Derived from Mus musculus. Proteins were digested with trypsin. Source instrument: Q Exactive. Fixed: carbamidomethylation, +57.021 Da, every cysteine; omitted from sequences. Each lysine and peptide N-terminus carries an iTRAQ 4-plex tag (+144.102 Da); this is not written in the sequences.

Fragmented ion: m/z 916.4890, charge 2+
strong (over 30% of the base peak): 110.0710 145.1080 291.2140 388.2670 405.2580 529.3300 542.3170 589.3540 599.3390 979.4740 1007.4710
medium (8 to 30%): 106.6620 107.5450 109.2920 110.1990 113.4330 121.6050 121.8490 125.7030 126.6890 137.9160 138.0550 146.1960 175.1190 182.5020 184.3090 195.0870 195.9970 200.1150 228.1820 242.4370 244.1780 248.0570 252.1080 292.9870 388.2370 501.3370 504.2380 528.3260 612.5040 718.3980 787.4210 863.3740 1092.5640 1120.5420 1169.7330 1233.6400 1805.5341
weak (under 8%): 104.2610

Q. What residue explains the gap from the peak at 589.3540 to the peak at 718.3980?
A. Observed difference: 129.0440. Matching residue: glutamate (E). Residue mass: 129.0426.

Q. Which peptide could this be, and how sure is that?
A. KGDECELLGHNK [confident, 99%]

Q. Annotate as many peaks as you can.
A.
110.07 → imm H
145.11 → whole tag
195.09 → int GH
252.11 → int HN
291.21 → y1
405.26 → y2
504.24 → b6^2
542.32 → y3
589.35 → b3
599.34 → y4
718.40 → b4
979.47 → a6
1007.47 → b6
1233.64 → b8

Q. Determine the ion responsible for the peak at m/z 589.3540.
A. m/z 589.3540 is due to b3, that is, the first 3 residues (KGD), charge 1+.

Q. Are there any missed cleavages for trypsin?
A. It contains 1, located after K1.

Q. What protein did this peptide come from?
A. Elongation factor Tu, mitochondrial (Tufm, Q8BFR5), residues 286 to 297.